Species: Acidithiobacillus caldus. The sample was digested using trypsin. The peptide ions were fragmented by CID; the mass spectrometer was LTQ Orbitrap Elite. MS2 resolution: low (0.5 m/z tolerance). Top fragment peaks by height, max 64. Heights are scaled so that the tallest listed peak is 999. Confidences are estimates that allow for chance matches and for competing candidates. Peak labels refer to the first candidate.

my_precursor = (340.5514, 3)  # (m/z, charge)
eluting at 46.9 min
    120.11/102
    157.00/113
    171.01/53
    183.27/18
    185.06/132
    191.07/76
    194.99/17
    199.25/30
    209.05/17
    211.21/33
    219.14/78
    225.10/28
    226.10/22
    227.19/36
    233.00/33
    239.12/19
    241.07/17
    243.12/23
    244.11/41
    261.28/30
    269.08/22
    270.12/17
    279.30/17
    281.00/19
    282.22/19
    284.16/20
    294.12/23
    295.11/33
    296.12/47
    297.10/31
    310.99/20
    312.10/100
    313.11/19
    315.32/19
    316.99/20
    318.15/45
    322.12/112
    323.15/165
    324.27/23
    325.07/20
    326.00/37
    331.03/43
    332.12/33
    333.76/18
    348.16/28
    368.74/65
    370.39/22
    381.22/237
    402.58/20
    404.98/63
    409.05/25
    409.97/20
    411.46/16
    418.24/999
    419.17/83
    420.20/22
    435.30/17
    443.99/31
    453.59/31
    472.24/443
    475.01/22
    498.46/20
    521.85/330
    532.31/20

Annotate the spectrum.
418.24 [y7++], 185.06 [b2], 157.00 [a2 or y1-H2O]

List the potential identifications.
  AIVTLPHLR (prob. 95%)